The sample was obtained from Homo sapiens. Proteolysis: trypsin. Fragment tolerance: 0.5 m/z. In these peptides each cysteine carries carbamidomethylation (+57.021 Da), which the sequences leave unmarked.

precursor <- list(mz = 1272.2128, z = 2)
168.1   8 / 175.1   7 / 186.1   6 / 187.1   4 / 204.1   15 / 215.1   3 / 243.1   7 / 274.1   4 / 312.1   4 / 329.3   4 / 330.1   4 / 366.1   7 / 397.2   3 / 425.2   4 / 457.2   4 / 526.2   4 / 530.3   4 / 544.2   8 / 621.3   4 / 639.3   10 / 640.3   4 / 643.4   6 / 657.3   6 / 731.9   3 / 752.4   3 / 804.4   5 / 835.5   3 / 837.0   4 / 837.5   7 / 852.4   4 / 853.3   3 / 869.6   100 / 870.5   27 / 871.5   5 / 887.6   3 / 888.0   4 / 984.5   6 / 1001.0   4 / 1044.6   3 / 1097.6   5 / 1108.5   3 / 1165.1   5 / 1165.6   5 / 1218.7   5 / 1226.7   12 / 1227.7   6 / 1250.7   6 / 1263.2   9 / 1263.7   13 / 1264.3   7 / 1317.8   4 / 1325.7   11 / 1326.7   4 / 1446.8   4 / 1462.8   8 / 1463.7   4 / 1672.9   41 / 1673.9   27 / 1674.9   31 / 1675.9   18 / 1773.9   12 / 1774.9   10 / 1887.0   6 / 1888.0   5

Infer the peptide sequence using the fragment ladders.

The precursor has m/z 1272.2128 and charge 2+, which gives a neutral mass of 2542.411 Da.

y ladder from the C-terminus, baseline water + proton = 19.018:
y1 175.1: +156.1 = R
y2 274.1: +99.0 = V
y4 530.3: +256.2 = a mass that would fit K/Q + K/Q
y5 643.4: +113.1 = L/I
y7 869.6: +226.2 = tentatively E + P, or L/I + L/I, order unknown
y8 984.5: +114.9 = D
y9 1097.6: +113.1 = L/I
y10 1226.7: +129.1 = E
y11 1325.7: +99.0 = V
y12 1462.8: +137.1 = H
y14 1672.9: +210.1 = tentatively L/I + P, order unknown
y15 1773.9: +101.0 = T
y16 1887.0: +113.1 = L/I
Whole peptide (MH+) minus the last y ion: 656.4 = a stretch that the mass alone does not identify

From a start of one proton (1.007), the b ions read from the N-terminal end:
b2 215.1: +214.1 = tentatively D + V, or L/I + T, order unknown
b3 329.3: +114.2 = N
b4 457.2: +127.9 = K/Q
b5 544.2: +87.0 = S
b6 657.3: +113.1 = L/I
b8 871.5: +214.2 = tentatively D + V, or L/I + T, order unknown
b 1218.7: +347.2 = a stretch that the mass alone does not identify
b 1317.8: +99.1 = V
b 1446.8: +129.0 = E
b 1674.9: +228.1 = tentatively D + L/I, or E + V, or M + P, or N + N, order unknown

So far the sequence reads {214.1}N(K/Q)SLLT{210.1}HVELD{226.2}L{256.2}VR, with masses in place of the unread parts. Read L as L or I.

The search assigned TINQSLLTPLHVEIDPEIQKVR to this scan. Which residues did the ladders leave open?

Gap 214.1 -> TI (214.132)
Gap 210.1 -> PL (210.137)
Gap 226.2 -> PE (226.095)
Gap 256.2 -> QK (256.154)
The peptide's calculated mass is 2542.412 Da.

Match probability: 99%
Peaks accounted for: 175.1 y1, 215.1 b2, 274.1 y2, 312.1 b3-NH3, 329.3 b3, 457.2 b4, 526.2 b5-H2O, 530.3 y4, 544.2 b5, 639.3 b6-H2O, 643.4 y5, 657.3 b6, 731.9 y12++, 752.4 b7-H2O, 837.0 y14++, 852.4 y7-NH3, 869.6 y7, 870.5 y7 isotope, 871.5 b8, 887.6 y15++, 984.5 y8, 1097.6 y9, 1165.1 y20++, 1218.7 b11, 1226.7 y10, 1227.7 y10 isotope, 1263.2 parent-H2O++, 1317.8 b12, 1325.7 y11, 1326.7 y11 isotope, 1446.8 b13, 1462.8 y12, 1463.7 y12 isotope, 1672.9 y14, 1673.9 y14 isotope, 1674.9 b15, 1675.9 b15 isotope, 1773.9 y15, 1774.9 y15 isotope, 1887.0 y16, 1888.0 y16 isotope